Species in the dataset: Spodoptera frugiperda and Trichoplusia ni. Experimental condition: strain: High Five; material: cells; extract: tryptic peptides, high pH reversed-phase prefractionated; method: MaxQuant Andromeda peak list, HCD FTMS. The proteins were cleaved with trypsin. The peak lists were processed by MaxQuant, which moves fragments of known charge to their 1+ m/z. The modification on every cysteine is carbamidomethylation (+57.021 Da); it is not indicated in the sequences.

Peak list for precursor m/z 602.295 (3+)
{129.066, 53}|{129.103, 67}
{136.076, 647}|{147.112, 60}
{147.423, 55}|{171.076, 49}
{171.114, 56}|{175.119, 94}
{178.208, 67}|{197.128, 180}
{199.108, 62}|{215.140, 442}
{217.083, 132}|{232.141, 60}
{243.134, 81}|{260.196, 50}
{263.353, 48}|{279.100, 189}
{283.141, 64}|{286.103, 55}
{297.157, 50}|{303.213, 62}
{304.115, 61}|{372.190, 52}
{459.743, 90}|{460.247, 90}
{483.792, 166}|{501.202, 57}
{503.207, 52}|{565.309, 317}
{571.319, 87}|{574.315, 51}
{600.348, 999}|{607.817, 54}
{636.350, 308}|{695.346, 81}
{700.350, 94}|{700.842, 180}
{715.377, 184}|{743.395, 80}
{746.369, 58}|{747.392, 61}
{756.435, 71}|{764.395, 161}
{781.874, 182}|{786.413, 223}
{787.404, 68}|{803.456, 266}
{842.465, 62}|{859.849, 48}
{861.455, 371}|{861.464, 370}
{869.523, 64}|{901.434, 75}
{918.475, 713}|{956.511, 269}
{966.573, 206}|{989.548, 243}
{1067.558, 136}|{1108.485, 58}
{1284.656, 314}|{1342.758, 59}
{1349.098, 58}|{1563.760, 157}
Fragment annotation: y5 = 600.348; imm Y = 136.076; a2 = 215.140; y12 = 1284.656; y9 = 956.511; y7 = 786.413; y6 = 715.377; y14++ = 781.874; y10-NH3 = 1067.558; y1 = 175.119; y13++ = 700.350; b2 = 243.134; y2 = 303.213; b4-H2O = 503.207
Candidate: ELYDAEQGLADPAEKR
Match confidence: very strong
Molecular formula: C77H121N21O29; Calculated mass: 1803.8639 Da; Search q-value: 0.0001; From protein: Uncharacterized protein LOC113494126 isoform X1 (LOC113494126, A0A7E5VIJ3); Protein positions: 1613-1628; Taxon: Trichoplusia ni; Measured neutral mass: 1803.863 Da